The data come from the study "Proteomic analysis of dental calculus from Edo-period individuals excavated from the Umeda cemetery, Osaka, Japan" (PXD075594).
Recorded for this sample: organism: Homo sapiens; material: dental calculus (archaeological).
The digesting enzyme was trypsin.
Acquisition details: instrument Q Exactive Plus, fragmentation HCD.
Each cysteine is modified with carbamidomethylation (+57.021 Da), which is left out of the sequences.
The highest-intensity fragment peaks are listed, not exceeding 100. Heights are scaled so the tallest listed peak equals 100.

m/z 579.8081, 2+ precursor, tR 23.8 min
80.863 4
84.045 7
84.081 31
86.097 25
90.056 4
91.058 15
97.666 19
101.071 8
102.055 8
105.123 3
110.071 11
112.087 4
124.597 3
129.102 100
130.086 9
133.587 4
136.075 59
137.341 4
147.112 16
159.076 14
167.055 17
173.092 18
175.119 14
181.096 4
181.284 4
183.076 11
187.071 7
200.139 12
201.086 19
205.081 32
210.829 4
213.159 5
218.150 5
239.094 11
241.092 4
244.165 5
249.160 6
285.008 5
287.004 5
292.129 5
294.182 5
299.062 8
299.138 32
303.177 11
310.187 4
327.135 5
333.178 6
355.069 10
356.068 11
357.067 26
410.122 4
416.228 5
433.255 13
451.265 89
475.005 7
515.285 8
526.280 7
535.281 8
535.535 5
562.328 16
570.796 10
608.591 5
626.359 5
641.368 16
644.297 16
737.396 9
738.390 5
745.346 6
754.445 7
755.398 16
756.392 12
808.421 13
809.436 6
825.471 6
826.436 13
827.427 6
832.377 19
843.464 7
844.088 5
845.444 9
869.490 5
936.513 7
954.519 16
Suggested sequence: EAIGRVEAKN(+0.98)A
Reliability: 0.99
PTMs: deamidation on N10
Molecular formula: C48H83N15O18
Theoretical neutral mass: 1157.6041 Da
Matched intensity: 27%
Bond coverage: 8 of 10
Measured neutral mass: 1157.602 Da
Residues whose order the peaks leave open: G4-V6
Peak annotations:
  84.045 E-H2O immonium
  84.081 K-NH3 immonium
  86.097 L/I immonium
  90.056 y(1)
  102.055 a(1)
  112.087 R-NH3 immonium
  173.092 a(2)
  183.076 b(2)-H2O
  187.071 y(2)-H2O
  201.086 b(2)
  205.081 y(2)
  333.178 y(3)
  515.285 y(10)²⁺
  526.280 b(10)-H2O²⁺
  535.281 b(10)²⁺
  570.796 p-H2O²⁺
  626.359 b(6)
  737.396 b(7)-H2O
  755.398 b(7)
  808.421 b(8)-H2O
  826.436 b(8)
  827.427 y(8)-H2O
  845.444 y(8)
  936.513 b(9)-H2O